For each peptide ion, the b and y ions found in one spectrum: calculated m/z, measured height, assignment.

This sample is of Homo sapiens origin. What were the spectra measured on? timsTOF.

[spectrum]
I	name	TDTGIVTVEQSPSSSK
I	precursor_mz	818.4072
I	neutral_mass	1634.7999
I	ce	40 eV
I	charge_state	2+
Ion m/z  Rel. Int.  assignment
375.151  622  b4
488.235  283  b5
505.262  483  y5
587.304  778  b6
592.294  467  y6
688.351  578  b7
720.352  111  y7
787.420  228  b8
849.395  678  y8
948.463  167  y9
1049.511  1000  y10
1131.553  122  b11
1148.579  294  y11
1261.663  294  y12

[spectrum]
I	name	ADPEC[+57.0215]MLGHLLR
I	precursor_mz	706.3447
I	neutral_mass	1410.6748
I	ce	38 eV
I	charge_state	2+
Ion m/z  Rel. Int.  assignment
401.287  968  y3
595.367  526  y5
708.452  737  y6
817.322  495  b7
839.492  884  y7
999.523  1000  y8
1128.565  253  y9
1225.618  589  y10

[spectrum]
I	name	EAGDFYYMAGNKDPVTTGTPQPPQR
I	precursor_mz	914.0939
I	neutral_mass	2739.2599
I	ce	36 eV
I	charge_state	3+
Ion m/z  Rel. Int.  assignment
497.283  401  y4
520.204  438  b5
541.783  1000  y10(2+)
639.844  348  y12(2+)
683.267  508  b6
697.357  422  y13(2+)
722.394  390  y6
818.426  48  y15(2+)
880.464  182  y8
947.976  364  y18(2+)
981.511  326  y9
1009.944  139  b19(2+)
1029.507  385  y19(2+)
1082.559  118  y10
1219.552  144  b23(2+)

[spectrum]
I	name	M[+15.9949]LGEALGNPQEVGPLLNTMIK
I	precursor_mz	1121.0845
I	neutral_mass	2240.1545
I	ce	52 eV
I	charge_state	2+
Ion m/z  Rel. Int.  assignment
261.127  942  b2
492.285  1000  y4
688.333  575  b7
802.376  919  b8
986.570  287  y9
1085.639  712  y10
1214.681  759  y11

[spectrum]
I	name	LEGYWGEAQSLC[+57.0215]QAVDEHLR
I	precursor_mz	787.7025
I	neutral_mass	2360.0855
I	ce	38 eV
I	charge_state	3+
Ion m/z  Rel. Int.  assignment
243.134  825  b2
300.155  461  b3
425.262  566  y3
463.219  510  b4
554.305  455  y4
564.267  825  y9(2+)
620.809  1000  y10(2+)
649.298  720  b5
664.325  650  y11(2+)
669.331  692  y5
706.320  315  b6
728.354  406  y12(2+)
763.873  406  y13(2+)
768.400  545  y6
828.394  560  y14(2+)
839.437  420  y7
856.905  461  y15(2+)
906.399  147  b8
949.944  441  y16(2+)
967.496  797  y8
1034.458  392  b9
1059.987  336  y18(2+)
1121.490  203  b10
1124.508  385  y19(2+)
1127.526  524  y9
1240.610  147  y10

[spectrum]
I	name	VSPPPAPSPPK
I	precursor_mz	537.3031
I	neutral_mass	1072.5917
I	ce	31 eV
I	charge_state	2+
Ion m/z  Rel. Int.  assignment
244.166  658  y2
341.218  921  y3
428.250  649  y4
478.266  675  b5
525.303  1000  y5
549.303  377  b6
596.340  614  y6
646.356  316  b7
693.393  710  y7
790.446  746  y8
887.499  816  y9
974.531  456  y10

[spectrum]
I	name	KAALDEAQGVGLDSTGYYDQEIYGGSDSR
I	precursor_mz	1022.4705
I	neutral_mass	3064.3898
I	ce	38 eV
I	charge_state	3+
Ion m/z  Rel. Int.  assignment
377.178  517  y3
384.261  435  b4
464.210  517  y4
492.261  564  b10(2+)
520.772  395  b11(2+)
521.231  755  y5
556.254  150  y10(2+)
578.253  755  y6
634.828  667  b13(2+)
678.344  388  b14(2+)
695.299  673  y12(2+)
699.367  333  b7
741.316  823  y7
757.378  850  b16(2+)
838.910  463  b17(2+)
854.400  476  y8
855.866  463  y15(2+)
884.447  408  b9
956.895  1000  y17(2+)
983.443  320  y9
983.516  673  b10
1040.537  204  b11
1041.948  823  y19(2+)
1041.984  782  b20(2+)
1106.506  401  b21(2+)
1111.501  612  y10
1153.621  75  b12
1163.048  259  b22(2+)
1219.541  510  y23(2+)
1226.528  306  y11
1402.630  558  b27(2+)
1513.749  320  b16

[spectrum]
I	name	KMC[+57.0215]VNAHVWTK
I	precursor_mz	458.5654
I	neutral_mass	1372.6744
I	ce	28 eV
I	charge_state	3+
Ion m/z  Rel. Int.  assignment
248.160  949  y2
421.194  720  b7(2+)
428.227  1000  y7(2+)
434.240  788  y3
533.308  110  y4
557.777  517  y9(2+)
614.292  500  b10(2+)
670.367  466  y5
704.322  687  b6
841.381  466  b7
855.447  381  y7

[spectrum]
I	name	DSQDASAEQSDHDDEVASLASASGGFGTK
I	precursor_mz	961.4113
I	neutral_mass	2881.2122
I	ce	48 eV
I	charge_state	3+
Ion m/z  Rel. Int.  assignment
305.182  312  y3
446.152  326  b4
452.250  321  y4
509.272  251  y5
517.189  344  b5
541.777  563  y12(2+)
566.293  498  y6
604.221  246  b6
653.325  344  y7
675.258  112  b7
724.362  326  y8
751.269  88  b14(2+)
804.301  186  b8
811.394  1000  y9
815.790  423  b15(2+)
865.325  474  b16(2+)
882.432  609  y10
900.843  456  b17(2+)
932.359  223  b9
932.421  372  y19(2+)
995.516  279  y11
1036.420  340  b20(2+)
1039.967  423  y21(2+)
1082.548  405  y12
1140.007  256  y23(2+)
1153.585  284  y13
1183.523  228  y24(2+)
1219.041  340  y25(2+)
1276.555  661  y26(2+)

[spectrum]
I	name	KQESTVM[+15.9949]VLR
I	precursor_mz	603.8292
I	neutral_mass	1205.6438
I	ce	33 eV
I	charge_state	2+
Ion m/z  Rel. Int.  assignment
175.119  228  y1
288.203  675  y2
387.271  415  y3
534.307  521  y4
633.375  1000  y5
734.423  724  y6
821.455  309  y7
919.455  610  b8
950.498  406  y8
1032.539  634  b9
1078.556  366  y9

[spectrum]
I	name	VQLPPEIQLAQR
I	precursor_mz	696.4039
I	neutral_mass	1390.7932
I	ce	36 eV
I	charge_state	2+
Ion m/z  Rel. Int.  assignment
228.134  961  b2
341.218  332  b3
374.215  409  y3
615.357  293  y5
857.484  552  y7
954.537  713  y8
1051.589  1000  y9
1164.674  321  y10

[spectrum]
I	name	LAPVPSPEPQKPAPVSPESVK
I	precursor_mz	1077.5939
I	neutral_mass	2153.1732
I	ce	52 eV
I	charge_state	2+
Ion m/z  Rel. Int.  assignment
381.250  304  b4
559.309  366  y5
565.334  342  b6
646.341  373  y6
842.462  304  y8
888.483  584  b9
913.499  1000  y9
1010.552  453  y10
1138.647  311  y11
1144.636  130  b11
1266.705  267  y12
1312.726  186  b13